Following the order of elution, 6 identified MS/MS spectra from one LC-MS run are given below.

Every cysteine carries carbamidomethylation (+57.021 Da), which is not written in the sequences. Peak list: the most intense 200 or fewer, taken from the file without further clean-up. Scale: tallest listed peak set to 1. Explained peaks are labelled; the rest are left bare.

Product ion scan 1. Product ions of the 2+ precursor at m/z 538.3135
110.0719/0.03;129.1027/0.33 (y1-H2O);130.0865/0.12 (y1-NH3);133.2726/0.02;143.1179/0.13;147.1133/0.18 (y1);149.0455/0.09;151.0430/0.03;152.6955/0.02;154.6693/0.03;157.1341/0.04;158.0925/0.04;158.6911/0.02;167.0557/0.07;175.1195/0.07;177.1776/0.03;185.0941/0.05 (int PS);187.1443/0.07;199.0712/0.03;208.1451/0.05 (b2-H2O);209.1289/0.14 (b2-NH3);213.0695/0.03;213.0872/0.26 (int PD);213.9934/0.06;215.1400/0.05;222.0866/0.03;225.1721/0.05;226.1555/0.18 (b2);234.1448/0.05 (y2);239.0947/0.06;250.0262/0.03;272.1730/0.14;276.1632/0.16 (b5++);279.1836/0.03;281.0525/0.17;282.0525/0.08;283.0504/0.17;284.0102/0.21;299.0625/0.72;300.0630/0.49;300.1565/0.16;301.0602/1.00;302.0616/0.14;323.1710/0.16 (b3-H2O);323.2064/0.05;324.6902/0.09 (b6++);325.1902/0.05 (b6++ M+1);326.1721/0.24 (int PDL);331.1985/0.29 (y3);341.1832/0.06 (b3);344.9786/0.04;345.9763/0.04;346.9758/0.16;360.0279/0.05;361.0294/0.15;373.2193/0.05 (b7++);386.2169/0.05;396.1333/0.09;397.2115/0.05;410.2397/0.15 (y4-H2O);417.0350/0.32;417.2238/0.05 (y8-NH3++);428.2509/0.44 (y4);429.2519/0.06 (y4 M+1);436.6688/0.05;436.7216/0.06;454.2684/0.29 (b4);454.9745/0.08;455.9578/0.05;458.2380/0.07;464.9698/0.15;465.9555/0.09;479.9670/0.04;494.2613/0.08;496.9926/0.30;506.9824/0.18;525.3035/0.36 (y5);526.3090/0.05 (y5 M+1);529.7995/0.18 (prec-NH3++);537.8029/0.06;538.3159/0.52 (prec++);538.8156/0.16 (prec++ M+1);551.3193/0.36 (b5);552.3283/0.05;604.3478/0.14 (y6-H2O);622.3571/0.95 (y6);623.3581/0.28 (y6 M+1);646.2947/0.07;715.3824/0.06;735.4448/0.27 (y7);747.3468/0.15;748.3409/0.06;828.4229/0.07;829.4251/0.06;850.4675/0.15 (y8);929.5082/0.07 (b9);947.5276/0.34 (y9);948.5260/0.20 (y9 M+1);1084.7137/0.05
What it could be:
1) KPDLPPPPSK | 99%
Error: +4.7 ppm

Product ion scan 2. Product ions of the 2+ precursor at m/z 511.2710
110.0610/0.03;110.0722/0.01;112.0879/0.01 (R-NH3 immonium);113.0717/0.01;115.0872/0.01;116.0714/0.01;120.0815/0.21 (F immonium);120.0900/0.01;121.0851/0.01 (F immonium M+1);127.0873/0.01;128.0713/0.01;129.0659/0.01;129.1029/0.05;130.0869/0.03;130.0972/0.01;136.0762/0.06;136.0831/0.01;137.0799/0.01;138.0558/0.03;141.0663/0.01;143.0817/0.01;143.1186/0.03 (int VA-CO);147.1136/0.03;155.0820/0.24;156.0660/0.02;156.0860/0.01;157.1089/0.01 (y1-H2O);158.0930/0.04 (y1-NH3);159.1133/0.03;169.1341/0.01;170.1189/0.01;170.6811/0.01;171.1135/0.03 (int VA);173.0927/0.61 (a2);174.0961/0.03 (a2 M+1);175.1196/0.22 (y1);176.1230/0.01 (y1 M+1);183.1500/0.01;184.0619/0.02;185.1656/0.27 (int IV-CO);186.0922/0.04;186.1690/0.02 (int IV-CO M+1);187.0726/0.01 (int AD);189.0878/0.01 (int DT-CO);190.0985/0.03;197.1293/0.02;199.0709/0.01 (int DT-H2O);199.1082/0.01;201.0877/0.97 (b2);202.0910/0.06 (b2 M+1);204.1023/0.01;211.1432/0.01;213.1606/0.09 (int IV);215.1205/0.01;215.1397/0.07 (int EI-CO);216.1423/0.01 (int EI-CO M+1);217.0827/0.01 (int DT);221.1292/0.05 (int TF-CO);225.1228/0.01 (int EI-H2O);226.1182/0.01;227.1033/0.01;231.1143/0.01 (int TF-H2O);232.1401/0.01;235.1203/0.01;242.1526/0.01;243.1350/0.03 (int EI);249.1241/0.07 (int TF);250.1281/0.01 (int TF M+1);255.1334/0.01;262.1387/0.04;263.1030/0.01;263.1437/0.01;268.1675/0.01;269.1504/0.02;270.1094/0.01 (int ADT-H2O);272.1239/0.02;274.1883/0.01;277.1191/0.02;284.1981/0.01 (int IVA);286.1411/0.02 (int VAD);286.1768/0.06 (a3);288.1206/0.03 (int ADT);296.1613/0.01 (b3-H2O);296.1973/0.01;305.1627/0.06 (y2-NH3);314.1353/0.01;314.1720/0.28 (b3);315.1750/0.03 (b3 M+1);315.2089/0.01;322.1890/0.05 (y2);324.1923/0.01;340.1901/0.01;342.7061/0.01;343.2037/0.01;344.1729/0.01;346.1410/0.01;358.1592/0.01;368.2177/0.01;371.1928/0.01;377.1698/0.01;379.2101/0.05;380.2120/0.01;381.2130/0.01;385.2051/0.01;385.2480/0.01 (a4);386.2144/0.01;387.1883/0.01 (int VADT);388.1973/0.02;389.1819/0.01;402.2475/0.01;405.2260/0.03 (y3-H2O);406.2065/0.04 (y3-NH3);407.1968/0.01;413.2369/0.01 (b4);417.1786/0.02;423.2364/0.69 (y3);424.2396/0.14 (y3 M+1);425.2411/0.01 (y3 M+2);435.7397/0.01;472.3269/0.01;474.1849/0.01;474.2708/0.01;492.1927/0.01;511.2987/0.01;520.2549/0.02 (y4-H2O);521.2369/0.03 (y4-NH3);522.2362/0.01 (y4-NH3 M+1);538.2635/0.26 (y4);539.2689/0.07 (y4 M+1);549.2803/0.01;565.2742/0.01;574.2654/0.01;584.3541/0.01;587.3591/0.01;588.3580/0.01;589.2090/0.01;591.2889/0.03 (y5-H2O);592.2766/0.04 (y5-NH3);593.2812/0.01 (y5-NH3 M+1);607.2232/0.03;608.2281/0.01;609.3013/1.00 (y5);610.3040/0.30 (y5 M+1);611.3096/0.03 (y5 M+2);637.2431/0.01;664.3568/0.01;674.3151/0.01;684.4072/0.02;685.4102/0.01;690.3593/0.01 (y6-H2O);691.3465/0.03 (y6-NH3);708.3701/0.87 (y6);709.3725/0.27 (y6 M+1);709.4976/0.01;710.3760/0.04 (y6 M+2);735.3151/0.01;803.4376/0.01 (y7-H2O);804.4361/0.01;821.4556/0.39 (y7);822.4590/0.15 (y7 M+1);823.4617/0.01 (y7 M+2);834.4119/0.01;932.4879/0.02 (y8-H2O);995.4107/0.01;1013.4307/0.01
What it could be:
1) AEIVADTFR | 99%
Error: +3.4 ppm

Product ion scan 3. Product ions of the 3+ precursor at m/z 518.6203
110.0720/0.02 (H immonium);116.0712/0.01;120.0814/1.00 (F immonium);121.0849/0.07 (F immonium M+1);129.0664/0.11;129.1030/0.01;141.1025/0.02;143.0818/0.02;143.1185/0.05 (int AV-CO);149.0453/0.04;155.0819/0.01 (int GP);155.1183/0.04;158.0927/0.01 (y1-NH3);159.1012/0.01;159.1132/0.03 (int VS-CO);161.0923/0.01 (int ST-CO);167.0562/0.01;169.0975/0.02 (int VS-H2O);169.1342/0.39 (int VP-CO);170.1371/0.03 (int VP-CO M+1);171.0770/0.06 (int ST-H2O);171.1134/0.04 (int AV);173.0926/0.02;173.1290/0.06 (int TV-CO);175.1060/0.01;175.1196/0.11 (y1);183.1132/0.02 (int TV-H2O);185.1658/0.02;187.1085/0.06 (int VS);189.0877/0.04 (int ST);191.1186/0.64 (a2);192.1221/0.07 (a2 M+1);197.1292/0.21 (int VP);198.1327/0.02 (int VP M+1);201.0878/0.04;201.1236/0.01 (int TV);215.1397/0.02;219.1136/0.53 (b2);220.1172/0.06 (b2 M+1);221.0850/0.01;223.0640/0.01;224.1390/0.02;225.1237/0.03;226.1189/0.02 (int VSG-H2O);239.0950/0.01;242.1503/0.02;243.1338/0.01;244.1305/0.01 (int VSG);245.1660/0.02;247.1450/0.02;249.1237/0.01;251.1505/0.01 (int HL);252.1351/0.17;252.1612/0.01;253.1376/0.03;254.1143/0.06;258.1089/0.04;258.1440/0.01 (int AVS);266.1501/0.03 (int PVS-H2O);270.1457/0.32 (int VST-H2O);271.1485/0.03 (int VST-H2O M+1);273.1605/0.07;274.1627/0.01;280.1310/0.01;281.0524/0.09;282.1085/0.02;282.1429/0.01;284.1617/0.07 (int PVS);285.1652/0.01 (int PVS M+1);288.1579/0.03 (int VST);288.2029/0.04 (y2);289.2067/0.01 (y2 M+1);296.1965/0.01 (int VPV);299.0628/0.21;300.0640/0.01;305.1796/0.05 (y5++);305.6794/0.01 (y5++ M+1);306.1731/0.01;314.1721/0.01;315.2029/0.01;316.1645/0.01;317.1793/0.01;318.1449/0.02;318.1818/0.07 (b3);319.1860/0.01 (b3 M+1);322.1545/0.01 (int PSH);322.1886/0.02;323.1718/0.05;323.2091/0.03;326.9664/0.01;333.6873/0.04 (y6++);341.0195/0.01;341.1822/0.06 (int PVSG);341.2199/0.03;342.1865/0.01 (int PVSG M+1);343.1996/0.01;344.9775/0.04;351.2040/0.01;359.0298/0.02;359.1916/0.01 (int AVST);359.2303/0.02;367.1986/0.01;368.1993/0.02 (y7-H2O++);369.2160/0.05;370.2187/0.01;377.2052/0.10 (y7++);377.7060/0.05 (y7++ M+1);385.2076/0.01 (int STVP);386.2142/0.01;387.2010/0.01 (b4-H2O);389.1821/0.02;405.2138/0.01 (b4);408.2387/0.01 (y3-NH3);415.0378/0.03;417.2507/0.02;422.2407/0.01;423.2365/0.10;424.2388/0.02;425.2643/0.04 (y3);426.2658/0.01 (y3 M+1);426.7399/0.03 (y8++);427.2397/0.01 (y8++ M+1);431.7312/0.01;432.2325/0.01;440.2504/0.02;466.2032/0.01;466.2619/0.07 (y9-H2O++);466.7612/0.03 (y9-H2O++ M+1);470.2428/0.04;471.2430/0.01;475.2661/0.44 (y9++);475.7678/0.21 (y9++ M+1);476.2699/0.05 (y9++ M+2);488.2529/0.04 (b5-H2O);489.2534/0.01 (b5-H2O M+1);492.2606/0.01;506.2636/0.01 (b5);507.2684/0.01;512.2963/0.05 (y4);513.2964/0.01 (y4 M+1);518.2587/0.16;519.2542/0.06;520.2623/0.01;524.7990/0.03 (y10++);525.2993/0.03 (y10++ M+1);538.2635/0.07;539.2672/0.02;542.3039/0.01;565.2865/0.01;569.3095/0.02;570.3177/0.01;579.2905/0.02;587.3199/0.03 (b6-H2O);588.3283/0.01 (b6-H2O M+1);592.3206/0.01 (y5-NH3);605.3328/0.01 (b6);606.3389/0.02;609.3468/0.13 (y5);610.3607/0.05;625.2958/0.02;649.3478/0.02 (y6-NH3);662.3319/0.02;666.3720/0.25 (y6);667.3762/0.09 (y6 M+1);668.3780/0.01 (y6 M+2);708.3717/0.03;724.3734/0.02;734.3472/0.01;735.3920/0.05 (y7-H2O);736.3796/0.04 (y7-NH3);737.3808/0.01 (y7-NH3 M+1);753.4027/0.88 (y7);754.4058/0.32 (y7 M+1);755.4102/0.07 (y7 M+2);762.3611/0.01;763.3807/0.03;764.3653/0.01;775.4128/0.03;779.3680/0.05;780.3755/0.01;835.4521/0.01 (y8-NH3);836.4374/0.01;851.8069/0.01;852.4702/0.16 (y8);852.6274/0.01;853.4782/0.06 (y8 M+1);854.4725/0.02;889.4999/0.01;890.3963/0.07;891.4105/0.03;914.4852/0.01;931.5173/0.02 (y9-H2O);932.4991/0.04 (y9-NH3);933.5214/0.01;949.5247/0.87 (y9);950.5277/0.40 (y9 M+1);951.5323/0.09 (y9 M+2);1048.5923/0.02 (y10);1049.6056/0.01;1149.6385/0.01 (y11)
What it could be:
1) FAVSTVPVSGPSHLR | 99%
Error: +1.9 ppm

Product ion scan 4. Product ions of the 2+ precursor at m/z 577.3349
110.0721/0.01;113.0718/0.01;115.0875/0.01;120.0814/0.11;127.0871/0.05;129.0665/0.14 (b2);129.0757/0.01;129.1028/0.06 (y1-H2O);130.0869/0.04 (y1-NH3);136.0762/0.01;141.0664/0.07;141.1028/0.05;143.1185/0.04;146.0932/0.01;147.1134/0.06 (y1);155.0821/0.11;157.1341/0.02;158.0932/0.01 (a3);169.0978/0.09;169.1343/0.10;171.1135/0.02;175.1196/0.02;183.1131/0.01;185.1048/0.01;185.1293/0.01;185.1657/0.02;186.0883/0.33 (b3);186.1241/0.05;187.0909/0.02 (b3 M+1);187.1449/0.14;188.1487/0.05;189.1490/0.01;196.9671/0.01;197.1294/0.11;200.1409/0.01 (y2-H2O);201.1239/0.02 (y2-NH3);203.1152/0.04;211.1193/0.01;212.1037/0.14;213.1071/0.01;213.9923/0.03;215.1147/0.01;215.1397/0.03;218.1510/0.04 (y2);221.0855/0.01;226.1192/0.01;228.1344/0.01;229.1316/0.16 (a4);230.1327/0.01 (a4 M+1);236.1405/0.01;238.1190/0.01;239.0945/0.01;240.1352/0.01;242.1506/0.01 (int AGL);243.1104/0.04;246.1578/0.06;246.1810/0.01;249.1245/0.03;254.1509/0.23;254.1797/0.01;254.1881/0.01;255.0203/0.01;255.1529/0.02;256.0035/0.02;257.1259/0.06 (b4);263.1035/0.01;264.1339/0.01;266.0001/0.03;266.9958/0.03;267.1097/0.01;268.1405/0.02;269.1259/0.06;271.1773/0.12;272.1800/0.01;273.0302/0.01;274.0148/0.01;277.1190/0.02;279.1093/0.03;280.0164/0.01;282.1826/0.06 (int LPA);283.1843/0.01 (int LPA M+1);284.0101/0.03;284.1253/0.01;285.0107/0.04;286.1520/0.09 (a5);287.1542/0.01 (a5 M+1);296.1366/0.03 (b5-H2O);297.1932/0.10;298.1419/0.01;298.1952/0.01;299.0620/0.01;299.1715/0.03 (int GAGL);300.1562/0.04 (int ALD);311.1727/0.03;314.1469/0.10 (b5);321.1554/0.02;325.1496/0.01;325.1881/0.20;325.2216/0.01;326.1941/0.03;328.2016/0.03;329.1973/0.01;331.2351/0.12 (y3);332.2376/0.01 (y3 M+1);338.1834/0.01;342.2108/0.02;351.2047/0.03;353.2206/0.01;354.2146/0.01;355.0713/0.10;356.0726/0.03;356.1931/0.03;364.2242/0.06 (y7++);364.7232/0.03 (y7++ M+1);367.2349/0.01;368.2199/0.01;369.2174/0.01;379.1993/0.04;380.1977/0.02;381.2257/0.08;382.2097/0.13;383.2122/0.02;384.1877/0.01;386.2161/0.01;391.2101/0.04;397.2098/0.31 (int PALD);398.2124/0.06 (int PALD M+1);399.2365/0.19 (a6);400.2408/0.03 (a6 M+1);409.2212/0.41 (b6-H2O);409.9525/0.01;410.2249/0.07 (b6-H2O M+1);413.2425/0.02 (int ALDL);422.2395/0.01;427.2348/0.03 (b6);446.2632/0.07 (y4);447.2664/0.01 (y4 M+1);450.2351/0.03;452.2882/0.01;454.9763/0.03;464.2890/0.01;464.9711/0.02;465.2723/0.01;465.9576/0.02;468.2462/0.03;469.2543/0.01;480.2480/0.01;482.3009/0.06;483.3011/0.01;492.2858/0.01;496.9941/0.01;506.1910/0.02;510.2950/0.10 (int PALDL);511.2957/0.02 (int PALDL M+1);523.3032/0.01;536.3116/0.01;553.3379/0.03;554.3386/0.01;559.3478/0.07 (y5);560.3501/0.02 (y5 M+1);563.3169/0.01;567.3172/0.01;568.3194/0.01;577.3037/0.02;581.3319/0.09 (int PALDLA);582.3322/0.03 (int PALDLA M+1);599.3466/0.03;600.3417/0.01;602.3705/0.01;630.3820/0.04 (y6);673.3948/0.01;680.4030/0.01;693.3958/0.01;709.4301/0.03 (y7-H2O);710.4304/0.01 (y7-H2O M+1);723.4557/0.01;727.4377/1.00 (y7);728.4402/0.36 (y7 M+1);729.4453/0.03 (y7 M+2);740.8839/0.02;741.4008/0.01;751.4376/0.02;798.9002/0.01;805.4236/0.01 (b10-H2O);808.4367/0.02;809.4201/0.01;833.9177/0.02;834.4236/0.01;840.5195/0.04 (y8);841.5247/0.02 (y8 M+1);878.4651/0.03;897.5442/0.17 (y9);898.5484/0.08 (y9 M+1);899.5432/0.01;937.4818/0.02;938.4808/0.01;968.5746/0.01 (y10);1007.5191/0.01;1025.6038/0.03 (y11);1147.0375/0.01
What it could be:
1) GAGAGLPALDLAK | 99%
Error: +4.3 ppm

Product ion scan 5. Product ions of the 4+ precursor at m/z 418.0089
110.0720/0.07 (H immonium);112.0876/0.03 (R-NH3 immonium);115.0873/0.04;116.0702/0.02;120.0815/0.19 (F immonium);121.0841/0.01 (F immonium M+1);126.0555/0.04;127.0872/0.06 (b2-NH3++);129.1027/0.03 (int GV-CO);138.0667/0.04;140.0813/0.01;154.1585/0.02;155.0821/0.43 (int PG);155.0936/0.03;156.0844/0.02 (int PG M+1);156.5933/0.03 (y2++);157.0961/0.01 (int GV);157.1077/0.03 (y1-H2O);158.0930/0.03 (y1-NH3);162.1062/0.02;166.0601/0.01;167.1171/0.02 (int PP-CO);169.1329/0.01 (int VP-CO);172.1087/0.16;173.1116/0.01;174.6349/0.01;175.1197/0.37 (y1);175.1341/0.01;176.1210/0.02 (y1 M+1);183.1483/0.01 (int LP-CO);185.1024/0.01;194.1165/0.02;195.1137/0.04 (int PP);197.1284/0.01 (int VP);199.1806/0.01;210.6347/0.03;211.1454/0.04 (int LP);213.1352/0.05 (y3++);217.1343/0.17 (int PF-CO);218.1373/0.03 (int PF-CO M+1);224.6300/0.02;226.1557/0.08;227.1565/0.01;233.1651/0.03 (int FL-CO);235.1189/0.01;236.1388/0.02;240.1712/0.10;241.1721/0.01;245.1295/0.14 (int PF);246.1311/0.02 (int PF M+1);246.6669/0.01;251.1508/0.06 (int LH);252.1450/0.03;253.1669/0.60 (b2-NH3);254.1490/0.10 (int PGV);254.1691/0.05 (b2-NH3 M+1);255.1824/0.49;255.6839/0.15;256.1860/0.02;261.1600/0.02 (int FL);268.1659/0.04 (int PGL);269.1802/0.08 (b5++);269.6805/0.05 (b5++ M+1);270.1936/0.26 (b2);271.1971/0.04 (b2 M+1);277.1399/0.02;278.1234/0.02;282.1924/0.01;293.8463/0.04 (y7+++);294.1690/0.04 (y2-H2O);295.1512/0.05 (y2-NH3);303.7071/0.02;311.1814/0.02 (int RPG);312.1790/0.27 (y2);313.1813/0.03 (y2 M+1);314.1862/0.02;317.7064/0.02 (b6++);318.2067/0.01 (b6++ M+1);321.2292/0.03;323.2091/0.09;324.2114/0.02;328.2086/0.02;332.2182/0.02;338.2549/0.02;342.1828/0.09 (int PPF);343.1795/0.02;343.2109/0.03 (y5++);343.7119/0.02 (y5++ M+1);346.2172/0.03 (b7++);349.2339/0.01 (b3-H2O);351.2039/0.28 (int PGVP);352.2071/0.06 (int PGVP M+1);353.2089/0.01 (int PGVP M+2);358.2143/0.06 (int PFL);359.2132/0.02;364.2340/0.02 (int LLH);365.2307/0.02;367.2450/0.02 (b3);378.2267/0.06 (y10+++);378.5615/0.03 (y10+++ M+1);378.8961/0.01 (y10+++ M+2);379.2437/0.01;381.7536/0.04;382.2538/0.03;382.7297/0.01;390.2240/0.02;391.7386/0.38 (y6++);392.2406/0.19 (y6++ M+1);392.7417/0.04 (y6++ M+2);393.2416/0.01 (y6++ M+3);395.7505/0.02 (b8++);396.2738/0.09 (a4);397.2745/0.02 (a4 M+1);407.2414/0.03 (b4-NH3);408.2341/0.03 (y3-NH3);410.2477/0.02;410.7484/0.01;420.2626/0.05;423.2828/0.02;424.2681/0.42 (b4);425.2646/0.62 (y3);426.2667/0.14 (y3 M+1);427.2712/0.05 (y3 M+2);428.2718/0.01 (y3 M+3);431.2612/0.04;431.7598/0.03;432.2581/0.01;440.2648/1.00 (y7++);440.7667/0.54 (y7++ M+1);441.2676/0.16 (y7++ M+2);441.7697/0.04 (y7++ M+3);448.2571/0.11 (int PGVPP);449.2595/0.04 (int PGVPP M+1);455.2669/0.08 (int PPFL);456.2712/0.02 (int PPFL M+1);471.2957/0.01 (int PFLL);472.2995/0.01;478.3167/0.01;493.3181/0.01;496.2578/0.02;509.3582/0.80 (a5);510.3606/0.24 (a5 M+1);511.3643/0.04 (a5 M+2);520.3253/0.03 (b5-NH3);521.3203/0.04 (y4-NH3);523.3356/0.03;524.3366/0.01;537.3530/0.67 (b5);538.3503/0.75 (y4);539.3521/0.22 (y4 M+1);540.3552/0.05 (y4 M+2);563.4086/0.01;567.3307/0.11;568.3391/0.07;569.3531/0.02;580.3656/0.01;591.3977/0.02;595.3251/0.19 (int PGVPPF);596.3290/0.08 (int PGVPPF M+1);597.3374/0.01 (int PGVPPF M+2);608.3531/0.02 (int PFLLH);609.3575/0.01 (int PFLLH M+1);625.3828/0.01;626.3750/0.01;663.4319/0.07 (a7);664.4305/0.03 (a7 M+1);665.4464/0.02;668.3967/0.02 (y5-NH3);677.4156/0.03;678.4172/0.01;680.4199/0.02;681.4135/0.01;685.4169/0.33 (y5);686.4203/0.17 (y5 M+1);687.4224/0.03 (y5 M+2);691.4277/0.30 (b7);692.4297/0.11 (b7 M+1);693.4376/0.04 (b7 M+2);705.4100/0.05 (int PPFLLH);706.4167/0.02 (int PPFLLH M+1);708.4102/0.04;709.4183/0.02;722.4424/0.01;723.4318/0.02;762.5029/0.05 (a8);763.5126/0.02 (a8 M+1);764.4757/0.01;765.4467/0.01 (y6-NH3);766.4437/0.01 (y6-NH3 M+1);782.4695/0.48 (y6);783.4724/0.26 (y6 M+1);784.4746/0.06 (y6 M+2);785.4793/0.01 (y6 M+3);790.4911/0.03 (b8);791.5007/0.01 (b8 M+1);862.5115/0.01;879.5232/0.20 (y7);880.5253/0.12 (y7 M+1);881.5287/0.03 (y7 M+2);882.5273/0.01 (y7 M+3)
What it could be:
1) LRPGLPGVPPFLLHR | 99%
Error: +4.6 ppm

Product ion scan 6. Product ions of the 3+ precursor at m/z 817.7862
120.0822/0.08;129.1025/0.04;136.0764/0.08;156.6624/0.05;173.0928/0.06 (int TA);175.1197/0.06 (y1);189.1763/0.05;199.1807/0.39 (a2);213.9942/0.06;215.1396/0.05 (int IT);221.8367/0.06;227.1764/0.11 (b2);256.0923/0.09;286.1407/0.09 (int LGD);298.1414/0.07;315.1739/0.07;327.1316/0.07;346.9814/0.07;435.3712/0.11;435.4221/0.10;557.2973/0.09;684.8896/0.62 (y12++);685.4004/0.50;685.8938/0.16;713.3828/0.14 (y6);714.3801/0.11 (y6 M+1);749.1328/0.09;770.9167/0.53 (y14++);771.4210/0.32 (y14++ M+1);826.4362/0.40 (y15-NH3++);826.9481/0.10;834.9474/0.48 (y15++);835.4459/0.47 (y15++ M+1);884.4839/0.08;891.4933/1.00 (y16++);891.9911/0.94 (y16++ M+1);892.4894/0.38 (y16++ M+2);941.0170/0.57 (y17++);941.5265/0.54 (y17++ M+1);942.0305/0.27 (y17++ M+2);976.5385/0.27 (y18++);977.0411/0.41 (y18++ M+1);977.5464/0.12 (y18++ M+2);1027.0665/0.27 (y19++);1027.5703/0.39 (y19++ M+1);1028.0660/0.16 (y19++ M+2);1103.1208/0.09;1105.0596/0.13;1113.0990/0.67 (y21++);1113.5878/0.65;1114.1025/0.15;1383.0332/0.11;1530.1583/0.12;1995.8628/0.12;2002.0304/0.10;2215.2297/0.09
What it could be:
1) LLGDTAVIQGDTALITRPWSPAR | 90%
Error: +3.5 ppm

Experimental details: Species sampled: Homo sapiens. Fragmented by HCD.